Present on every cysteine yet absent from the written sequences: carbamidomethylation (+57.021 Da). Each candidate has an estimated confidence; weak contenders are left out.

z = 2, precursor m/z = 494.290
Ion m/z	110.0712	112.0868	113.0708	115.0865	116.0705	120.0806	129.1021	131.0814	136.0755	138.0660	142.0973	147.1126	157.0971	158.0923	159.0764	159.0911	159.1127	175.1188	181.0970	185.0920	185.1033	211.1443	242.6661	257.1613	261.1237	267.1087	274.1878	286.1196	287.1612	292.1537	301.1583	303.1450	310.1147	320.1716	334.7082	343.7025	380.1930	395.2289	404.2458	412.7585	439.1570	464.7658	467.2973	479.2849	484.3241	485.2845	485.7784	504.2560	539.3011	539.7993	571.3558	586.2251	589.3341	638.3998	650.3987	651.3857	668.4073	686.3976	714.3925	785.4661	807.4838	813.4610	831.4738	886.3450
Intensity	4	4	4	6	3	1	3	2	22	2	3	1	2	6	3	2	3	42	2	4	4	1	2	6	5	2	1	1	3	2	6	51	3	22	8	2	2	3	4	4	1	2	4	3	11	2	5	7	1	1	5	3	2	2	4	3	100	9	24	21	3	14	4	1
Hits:
- YRPSPLVR | near certain
Modified residues: none; Calculated monoisotopic mass: 986.5661 Da; Cleavages seen: 7 of 7; Observed mass: 986.565 Da; Termini: one end was not made by the enzyme
Explained peaks:
112.0868: immonium R-NH3
136.0755: immonium Y
157.0971: internal PS-CO
158.0923: y1-NH3
175.1188: y1
185.0920: internal PS
211.1443: internal PL
242.6661: y4²⁺
257.1613: y2-NH3
274.1878: y2
292.1537: b5-H2O²⁺
301.1583: b5²⁺
303.1450: b2-NH3
320.1716: b2
334.7082: y6²⁺
395.2289: internal PSPL
404.2458: y7-NH3²⁺
412.7585: y7²⁺
467.2973: y4-NH3
484.3241: y4
485.2845: precursor-H2O²⁺
485.7784: precursor-NH3²⁺
504.2560: b4
571.3558: y5
650.3987: y6-H2O
651.3857: y6-NH3
668.4073: y6
686.3976: a6
714.3925: b6
785.4661: a7
807.4838: y7-NH3
813.4610: b7

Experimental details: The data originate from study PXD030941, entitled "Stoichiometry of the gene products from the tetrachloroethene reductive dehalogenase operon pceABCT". Organism(s): Dehalobacter restrictus. Protein digestion was performed with trypsin. For these measurements the instrument was Orbitrap Exploris 480 and fragmentation was done by HCD.